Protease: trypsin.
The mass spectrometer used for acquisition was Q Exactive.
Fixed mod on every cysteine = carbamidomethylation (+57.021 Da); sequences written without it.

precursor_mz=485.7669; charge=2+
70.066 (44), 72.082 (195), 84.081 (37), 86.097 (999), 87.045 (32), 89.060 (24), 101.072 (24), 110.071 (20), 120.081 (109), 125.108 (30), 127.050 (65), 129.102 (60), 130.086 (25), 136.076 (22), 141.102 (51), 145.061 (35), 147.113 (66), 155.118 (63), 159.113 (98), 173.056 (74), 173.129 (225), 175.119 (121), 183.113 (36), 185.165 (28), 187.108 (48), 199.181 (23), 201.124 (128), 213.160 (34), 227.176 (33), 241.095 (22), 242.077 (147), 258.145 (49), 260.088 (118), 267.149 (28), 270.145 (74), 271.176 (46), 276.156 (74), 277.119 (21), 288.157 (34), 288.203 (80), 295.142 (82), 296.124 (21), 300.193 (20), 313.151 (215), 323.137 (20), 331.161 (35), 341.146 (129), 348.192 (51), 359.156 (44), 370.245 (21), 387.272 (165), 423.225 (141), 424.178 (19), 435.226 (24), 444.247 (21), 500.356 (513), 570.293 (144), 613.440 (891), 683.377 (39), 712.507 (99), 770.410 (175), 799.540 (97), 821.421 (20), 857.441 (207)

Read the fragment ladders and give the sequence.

The precursor's neutral mass is 969.519 Da, given m/z 485.7669 and charge 2+.

y-ion series, C-terminus onward, starting at 19.018 (water plus a proton):
y1 147.113: +128.095 = K
y2 276.156: +129.043 = E
y3 423.225: +147.069 = F
y4 570.293: +147.068 = F
y5 683.377: +113.084 = L/I
y6 770.410: +87.033 = S
y7 857.441: +87.031 = S
From the last y ion to the intact peptide (MH+): 113.09 = L/I

Reading the b ions from the N-terminus, with a proton (1.007) as the start:
b2 201.124: +200.117 = maybe L/I + S, or T + V; order not shown
b3 288.157: +87.033 = S

The match is the peptide LSSLFFEK. Its calculated mass is 969.517 Da. The masses do not tell L from I, so that choice is not read from the ladders.

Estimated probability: 99%
Assigned peaks:
| m/z | ion |
|---|---|
| 147.11 | y1 |
| 276.16 | y2 |
| 423.23 | y3 |
| 570.29 | y4 |
| 683.38 | y5 |
| 770.41 | y6 |
| 857.44 | y7 |
| 201.12 | b2 |
| 288.16 | b3 |
| 129.10 | y1-H2O |
| 130.09 | y1-NH3 |
| 258.15 | y2-H2O |
| 183.11 | b2-H2O |
| 270.15 | b3-H2O |
| 173.13 | a2 |
| 348.19 | internal SLF |
| 435.23 | internal SSLF |
| 84.08 | imm K-NH3 |
| 86.10 | imm L/I |
| 120.08 | imm F |